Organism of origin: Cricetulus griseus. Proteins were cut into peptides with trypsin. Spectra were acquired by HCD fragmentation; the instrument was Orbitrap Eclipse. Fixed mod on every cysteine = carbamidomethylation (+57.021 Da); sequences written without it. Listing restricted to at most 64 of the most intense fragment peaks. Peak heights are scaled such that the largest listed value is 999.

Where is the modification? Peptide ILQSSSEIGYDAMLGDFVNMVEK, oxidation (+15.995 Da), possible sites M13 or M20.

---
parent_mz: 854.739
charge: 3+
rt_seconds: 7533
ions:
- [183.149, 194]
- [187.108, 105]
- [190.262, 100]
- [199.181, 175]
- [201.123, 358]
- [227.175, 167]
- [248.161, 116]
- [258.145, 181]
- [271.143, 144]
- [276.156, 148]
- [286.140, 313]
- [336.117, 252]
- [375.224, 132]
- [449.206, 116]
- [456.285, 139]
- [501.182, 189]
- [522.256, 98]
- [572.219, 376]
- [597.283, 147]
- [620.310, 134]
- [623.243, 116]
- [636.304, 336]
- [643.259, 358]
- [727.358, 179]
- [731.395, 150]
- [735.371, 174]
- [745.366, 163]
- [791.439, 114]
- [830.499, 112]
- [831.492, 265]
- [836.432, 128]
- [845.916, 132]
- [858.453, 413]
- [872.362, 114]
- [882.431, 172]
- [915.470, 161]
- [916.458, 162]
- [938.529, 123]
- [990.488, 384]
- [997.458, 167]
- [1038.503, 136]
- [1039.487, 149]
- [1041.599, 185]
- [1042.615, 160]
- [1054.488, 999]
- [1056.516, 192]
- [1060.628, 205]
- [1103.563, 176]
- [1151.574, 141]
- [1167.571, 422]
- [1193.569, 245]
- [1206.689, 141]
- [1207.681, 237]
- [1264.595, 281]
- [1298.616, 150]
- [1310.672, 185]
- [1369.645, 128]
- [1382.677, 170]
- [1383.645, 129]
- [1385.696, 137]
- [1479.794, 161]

Site assignment: M20 (ILQSSSEIGYDAMLGDFVNM[Oxidation]VEK). M20 accounts for y5 at 636.304, y9 at 1054.488 and y10 at 1167.571, which M13 cannot do.

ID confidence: 0.99
Peak annotations: 199.181 is a2, 227.175 is b2, 258.145 is y2-18, 276.156 is y2, 286.140 is internal LGD, 336.117 is internal GYD, 375.224 is y3, 522.256 is y4, 636.304 is y5, 727.358 is b7-18, 735.371 is y6, 745.366 is b7, 858.453 is b8, 882.431 is y7, 915.470 is b9, 990.488 is y9-64, 997.458 is y8, 1054.488 is y9, 1167.571 is y10, 1193.569 is b11, 1264.595 is b12, 1298.616 is y11, 1369.645 is y12